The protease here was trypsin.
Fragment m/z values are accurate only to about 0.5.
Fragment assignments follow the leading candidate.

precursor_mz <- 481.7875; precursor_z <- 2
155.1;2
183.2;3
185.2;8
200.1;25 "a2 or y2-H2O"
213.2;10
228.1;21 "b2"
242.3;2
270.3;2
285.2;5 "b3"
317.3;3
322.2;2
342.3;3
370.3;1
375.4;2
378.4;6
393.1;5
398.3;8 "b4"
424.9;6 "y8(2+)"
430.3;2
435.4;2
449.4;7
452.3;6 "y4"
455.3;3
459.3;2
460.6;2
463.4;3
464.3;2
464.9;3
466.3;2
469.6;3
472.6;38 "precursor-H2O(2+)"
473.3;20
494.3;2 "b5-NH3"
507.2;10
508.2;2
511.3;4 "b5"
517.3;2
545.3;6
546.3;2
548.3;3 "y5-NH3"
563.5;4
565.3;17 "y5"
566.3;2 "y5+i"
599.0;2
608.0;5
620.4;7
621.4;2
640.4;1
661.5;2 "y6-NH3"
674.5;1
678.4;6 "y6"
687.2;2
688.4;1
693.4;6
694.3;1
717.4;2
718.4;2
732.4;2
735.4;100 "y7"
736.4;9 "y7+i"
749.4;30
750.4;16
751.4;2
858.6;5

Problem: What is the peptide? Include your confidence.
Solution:
#1 NLGLLYAAK	99%

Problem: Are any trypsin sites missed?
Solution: No missed cleavages.